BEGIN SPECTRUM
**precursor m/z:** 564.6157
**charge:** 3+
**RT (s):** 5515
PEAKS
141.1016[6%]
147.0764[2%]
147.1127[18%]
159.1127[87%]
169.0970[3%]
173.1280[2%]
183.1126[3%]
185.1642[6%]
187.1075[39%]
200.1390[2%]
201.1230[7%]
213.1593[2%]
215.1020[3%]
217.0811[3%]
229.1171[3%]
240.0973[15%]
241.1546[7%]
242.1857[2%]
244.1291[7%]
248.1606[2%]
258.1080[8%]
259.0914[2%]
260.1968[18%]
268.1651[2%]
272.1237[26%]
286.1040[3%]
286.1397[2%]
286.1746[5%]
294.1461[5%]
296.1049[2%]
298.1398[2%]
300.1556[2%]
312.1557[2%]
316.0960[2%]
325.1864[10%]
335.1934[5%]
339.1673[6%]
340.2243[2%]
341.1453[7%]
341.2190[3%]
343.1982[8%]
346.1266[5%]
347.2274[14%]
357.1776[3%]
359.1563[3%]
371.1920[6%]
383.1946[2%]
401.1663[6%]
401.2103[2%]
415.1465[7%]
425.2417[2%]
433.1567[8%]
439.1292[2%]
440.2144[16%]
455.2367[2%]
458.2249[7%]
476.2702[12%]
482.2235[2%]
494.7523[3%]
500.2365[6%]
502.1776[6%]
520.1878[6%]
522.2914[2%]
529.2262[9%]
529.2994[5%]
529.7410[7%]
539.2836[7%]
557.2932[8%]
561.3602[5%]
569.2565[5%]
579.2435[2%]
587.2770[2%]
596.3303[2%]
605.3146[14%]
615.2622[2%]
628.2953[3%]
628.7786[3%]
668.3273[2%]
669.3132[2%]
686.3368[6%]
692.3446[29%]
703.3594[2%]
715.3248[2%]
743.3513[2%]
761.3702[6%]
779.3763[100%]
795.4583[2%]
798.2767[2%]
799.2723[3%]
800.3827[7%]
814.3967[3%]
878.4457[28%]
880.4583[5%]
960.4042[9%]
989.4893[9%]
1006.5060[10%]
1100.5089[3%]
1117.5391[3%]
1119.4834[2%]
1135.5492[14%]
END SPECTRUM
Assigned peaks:
147.1127: y(1) +K
260.1968: y(2) +I
347.2274: y(3) +S
476.2702: y(4) +E
605.3146: y(5) +E
692.3446: y(6) +S
779.3763: y(7) +S
878.4457: y(8) +V
1006.5060: y(9) +Q
1135.5492: y(10) +E
187.1075: b(2) +SV
286.1746: b(3) +V
458.2249: b(5) +DG
557.2932: b(6) +V
686.3368: b(7) +E
814.3967: b(8) +Q
242.1857: y(2)-H2O
761.3702: y(7)-H2O
494.7523: y(9)-H2O^2
1117.5391: y(10)-H2O
169.0970: b(2)-H2O
268.1651: b(3)-H2O
383.1946: b(4)-H2O
440.2144: b(5)-H2O
539.2836: b(6)-H2O
668.3273: b(7)-H2O
159.1127: a(2)
529.2994: a(6)
173.1280: internal SI-CO
183.1126: internal SI-H2O
201.1230: internal SI
215.1020: internal VD
217.0811: internal SE
229.1171: internal VE
240.0973: internal EQ-H2O
258.1080: internal EQ
259.0914: internal EE
272.1237: internal VDG
286.1397: internal GVE
339.1673: internal VEQ-H2O
346.1266: internal SEE
357.1776: internal VEQ
371.1920: internal VVDG
401.1663: internal DGVE
433.1567: internal SSEE
Suggested sequence: SVVDGVEQVSSEESIK 0.99
PTMs: none | Molecular formula: C70H118N18O30 | Calculated monoisotopic mass: 1690.8261 Da | Error: -0.5 ppm | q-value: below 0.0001 | Precursor neutral mass: 1690.825 Da | Residues the ladder does not order: S1-V2, D4-G5

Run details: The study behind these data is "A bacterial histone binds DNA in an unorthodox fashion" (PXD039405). Conditions of this sample: organism: Bdellovibrio bacteriovorus; material: cells; extract: whole cell extract; method: Q Exactive, HCD, 120 min gradient. The protein sample was treated with trypsin for digestion. Ion dissociation was performed by HCD.